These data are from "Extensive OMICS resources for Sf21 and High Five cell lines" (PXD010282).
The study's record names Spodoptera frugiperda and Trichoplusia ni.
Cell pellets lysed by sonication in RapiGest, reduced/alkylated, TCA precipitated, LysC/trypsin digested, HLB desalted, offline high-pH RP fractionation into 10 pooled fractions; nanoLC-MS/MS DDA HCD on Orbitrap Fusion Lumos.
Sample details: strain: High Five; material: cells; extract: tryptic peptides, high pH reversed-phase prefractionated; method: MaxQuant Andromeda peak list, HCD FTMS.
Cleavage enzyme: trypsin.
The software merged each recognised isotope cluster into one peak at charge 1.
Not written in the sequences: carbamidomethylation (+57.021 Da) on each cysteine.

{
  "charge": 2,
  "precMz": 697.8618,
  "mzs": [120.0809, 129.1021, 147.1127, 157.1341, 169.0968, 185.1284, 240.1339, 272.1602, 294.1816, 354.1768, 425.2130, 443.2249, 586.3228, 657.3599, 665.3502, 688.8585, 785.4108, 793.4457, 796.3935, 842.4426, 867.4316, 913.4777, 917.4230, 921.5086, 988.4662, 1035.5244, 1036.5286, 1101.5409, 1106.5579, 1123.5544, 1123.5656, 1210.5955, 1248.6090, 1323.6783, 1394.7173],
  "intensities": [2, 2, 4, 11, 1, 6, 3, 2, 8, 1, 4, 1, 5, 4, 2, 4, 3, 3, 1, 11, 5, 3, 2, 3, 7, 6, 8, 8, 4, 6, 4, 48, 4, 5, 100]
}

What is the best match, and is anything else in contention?
* ALSSDQKEEIFK, 0.99

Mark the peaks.
y1 at 147.1127, y2 at 294.1816, y5 at 665.3502, y6 at 793.4457, y7 at 921.5086, y8 at 1036.5286, y9 at 1123.5656, y10 at 1210.5955, y11 at 1323.6783, b2 at 185.1284, b3 at 272.1602, b9 at 988.4662, b10 at 1101.5409, b11 at 1248.6090, y1-H2O at 129.1021, a2 at 157.1341, parent-H2O++ at 688.8585, parent at 1394.7173, immonium F at 120.0809

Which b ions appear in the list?
b2, b3, b9, b10 and b11.

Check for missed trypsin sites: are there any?
missed=1; after K7.

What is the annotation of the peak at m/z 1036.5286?
For m/z 1036.5286, the assignment is y8: the last 8 residues (DQKEEIFK), charge 1+.

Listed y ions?
y1, y2, y5, y6, y7, y8, y9, y10 and y11.